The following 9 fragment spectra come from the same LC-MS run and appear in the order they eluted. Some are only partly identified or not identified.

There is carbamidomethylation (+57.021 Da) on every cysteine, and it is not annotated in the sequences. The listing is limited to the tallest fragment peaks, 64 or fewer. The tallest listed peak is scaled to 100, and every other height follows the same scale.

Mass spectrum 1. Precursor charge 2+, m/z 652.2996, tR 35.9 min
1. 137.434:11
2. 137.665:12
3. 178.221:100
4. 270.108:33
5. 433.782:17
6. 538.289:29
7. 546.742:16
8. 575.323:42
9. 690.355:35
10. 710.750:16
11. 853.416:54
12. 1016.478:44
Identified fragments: b3-H2O 270.108; y4 575.323; y5 690.355; y6 853.416; y7 1016.478
Rank 1: GTEYYDGK[GG]TR (good)
Modified residues: a diglycine remnant of ubiquitin on K8
Calculated monoisotopic mass: 1302.5840 Da
Precursor mass error: +0.5 ppm
Matched intensity: 51%
Protein's organism: Homo sapiens

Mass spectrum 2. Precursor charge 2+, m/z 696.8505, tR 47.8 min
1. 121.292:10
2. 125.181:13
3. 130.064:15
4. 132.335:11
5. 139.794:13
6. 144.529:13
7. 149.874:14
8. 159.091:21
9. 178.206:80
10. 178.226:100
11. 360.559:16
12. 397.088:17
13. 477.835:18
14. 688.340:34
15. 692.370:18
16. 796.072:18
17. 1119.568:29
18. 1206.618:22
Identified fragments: Imm-W 159.091; parent-NH3++ 688.340; y6 692.370; y9 1119.568; y10 1206.618
Rank 1: WSNAK[GG]MEIATK (good)
Modified residues: a diglycine remnant of ubiquitin on K5
Calculated monoisotopic mass: 1391.6867 Da
Precursor mass error: -0.2 ppm
Matched intensity: 27%
Protein's organism: Homo sapiens

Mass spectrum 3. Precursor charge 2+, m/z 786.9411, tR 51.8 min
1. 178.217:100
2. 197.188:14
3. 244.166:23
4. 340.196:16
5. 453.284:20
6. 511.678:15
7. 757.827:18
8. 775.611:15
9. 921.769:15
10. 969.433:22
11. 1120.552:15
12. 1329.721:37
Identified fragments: y2 244.166; b2 340.196; b3 453.284; b11 1329.721
Rank 1: K[GG]PLPDHVSIVEPK (good)
Modified residues: a diglycine remnant of ubiquitin on K1
Calculated monoisotopic mass: 1571.8671 Da
Precursor mass error: +0.3 ppm
Matched intensity: 31%
Protein's organism: Homo sapiens

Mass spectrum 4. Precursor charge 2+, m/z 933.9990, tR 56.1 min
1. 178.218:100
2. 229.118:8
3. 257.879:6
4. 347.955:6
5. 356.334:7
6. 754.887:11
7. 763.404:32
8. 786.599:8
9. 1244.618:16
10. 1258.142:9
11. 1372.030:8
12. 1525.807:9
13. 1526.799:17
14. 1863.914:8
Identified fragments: b2 229.118; y12-NH3++ 754.887; y12++ 763.404; y9 1244.618; y12 1525.807
Rank 1: EVLPALENNK[GG]EQIQK (tentative)

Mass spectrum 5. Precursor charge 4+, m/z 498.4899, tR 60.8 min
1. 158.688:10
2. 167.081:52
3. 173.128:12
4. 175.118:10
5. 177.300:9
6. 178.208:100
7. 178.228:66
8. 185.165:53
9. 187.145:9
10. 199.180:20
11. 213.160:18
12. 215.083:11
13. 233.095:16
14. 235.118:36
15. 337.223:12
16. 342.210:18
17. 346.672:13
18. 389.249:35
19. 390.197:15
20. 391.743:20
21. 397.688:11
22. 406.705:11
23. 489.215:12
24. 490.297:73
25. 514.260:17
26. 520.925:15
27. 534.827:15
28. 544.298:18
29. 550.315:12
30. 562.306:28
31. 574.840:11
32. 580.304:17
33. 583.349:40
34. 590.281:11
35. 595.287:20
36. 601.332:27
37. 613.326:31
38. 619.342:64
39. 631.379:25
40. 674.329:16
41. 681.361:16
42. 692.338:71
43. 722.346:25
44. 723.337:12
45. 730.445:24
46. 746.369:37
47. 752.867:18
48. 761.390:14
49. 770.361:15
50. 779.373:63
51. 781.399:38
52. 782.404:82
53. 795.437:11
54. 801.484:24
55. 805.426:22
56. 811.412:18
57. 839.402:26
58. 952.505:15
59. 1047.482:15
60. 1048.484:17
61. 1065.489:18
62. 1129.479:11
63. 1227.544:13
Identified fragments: a2 233.095; y2 389.249; y5++ 390.197; y3 490.297; b5-H2O 590.281; y4-H2O 601.332; y4 619.342; y11++ 692.338; b7-H2O 746.369; y5 779.373; b10-H2O 1047.482; b10-H2O isotope 1048.484; b10 1065.489; y9 1227.544
Rank 1: EMLPHVGVSDFCETK[GG]K (good)
Modified residues: a diglycine remnant of ubiquitin on K15
Calculated monoisotopic mass: 1989.9288 Da
Precursor mass error: +0.8 ppm
Matched intensity: 29%
Protein's organism: Homo sapiens

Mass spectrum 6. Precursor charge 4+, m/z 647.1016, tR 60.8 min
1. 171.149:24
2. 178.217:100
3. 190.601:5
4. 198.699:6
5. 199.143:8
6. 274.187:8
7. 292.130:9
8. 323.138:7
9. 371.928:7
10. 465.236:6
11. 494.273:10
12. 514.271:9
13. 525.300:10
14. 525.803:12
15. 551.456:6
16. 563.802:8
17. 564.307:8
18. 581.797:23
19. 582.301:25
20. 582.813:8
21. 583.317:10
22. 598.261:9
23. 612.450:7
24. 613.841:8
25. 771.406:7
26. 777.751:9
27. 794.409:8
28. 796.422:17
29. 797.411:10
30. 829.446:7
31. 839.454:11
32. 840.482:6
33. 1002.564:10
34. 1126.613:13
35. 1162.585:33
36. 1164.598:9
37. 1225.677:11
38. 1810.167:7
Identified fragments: a2 171.149; b2 199.143; y4 494.273; b4-NH3 525.300; y10++ 581.797; y10++ isotope 582.301; y21+++ 796.422; y22+++ 829.446; y10 1162.585; b11 1225.677
Rank 1: VVTK[GG]TFHGAGLVVPVDKNDVGYR (tentative)

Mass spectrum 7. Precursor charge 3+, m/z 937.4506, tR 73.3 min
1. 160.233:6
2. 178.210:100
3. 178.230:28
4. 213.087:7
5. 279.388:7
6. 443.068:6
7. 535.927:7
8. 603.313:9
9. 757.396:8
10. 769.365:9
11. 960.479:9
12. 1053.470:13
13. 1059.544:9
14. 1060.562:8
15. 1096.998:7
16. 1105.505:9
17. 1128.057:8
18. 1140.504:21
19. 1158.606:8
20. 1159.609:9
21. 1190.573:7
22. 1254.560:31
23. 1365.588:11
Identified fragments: b2-H2O 213.087; y9 1053.470; y19-NH3++ 1096.998; y19++ 1105.505; y10 1140.504; y21++ 1190.573; y11 1254.560; y12-NH3 1365.588
Rank 1: ETLSGLAK[GG]NATDLQNSSMSEEELTK (tentative)

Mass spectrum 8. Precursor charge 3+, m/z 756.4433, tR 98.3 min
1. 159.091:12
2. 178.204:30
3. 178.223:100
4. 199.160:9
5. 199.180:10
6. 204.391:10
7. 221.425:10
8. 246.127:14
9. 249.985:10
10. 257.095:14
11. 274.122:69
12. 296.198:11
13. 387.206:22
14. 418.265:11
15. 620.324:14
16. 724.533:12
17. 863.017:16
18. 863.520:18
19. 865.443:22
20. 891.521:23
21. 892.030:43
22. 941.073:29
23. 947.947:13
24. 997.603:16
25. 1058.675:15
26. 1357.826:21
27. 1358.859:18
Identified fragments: a2 246.127; b2 274.122; b3 387.206; y4 418.265; y16++ 863.017; y16++ isotope 863.520; y17++ 891.521; y17++ isotope 892.030; y18++ 941.073; y19++ 997.603; y10 1058.675; y12 1357.826
Rank 1: ICIVGPNGVGK[GG]STLLLLLTGK (good)
Modified residues: a diglycine remnant of ubiquitin on K11
Calculated monoisotopic mass: 2266.3083 Da
Precursor mass error: -0.1 ppm
Matched intensity: 50%
Protein's organism: Homo sapiens

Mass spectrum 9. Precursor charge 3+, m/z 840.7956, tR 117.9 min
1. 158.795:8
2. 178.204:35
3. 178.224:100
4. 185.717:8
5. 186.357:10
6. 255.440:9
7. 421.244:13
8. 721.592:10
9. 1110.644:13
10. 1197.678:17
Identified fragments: b4 421.244; y9 1110.644; y10 1197.678
Rank 1: [Gln->pyro-Glu]-QIPVVGSVLNWFSPVQALQK[GG]GR (tentative)

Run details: Sampled organism(s): Homo sapiens. Sample details: strain: HEK293T; material: cells; genotype: mysterin RING finger mutant (H4014N) overexpression; extract: K-ε-GG ubiquitin remnant peptide enrichment. Protease: trypsin. Fragmentation: HCD; instrument: Orbitrap Fusion Lumos.